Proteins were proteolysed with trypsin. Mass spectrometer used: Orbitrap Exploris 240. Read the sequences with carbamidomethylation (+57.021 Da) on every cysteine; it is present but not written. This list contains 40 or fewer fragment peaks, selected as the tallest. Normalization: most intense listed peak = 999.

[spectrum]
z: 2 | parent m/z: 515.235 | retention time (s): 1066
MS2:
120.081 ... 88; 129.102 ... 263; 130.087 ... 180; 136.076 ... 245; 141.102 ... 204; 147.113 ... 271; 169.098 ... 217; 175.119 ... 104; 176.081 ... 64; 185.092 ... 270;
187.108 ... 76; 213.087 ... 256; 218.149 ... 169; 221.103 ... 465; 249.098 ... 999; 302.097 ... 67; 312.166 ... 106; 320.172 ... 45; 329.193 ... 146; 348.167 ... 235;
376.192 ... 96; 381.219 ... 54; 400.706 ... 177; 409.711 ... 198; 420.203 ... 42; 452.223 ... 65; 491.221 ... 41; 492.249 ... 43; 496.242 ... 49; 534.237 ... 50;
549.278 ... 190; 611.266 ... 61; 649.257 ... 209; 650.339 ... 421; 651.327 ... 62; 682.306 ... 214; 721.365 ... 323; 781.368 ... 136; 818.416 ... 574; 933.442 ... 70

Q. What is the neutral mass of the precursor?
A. Applying (m/z − 1.00728) × 2 yields 1028.455 Da.

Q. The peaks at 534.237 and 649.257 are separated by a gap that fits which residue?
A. The gap equals 115.020 and corresponds to aspartate (D), which has a residue mass of 115.027.

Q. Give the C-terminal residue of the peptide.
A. K, lysine.

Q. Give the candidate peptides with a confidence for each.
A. (-17.03)-QHVADDYAK 99%

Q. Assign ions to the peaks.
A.
- 147.11: y1
- 218.15: y2
- 381.22: y3
- 496.24: y4
- 611.27: y5
- 682.31: y6
- 781.37: y7
- 249.10: b2
- 348.17: b3
- 534.24: b5
- 649.26: b6
- 129.10: y1-H2O
- 130.09: y1-NH3
- 221.10: a2
- 320.17: a3
- 302.10: internal-ADD
- 136.08: imm(Y)

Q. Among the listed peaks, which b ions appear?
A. b2, b3, b5 and b6.